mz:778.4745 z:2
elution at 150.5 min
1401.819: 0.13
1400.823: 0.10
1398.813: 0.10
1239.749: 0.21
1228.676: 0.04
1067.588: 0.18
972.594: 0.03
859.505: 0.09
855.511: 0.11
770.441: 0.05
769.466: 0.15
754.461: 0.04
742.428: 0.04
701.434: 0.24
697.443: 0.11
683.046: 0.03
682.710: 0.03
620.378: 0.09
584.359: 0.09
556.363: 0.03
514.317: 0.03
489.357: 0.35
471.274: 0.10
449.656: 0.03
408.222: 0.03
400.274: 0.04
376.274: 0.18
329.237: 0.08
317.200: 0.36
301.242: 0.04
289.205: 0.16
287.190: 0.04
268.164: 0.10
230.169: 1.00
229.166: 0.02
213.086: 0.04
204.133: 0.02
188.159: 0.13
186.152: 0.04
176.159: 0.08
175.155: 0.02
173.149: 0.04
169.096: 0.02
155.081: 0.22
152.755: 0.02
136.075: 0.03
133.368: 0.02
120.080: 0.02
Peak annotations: 155.08 = int PG, 213.09 = int PD, 230.17 = whole tag, 268.16 = int PGL, 289.21 = a1, 317.20 = b1, 376.27 = y1, 471.27 = b3, 489.36 = y2, 556.36 = a4, 584.36 = b4, 620.38 = y10^2+, 697.44 = b5, 701.43 = y4, 754.46 = b6, 769.47 = p-H2O^2+, 855.51 = b7, 859.51 = y6, 972.59 = y7, 1067.59 = b9, 1239.75 = y10
What it could be:
1) (+229.16)-SPGLLGTPDLK(+229.16), 0.99
Theoretical neutral mass: 1554.9387 Da | Mass error: -2.7 ppm | Matched intensity: 75% | Bonds covered: 8 of 10

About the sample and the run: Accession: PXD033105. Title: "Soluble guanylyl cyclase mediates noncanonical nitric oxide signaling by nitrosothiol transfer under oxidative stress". Species in the dataset: Mus musculus and Rattus norvegicus. Enzyme: trypsin. Analysis was carried out on Q Exactive HF.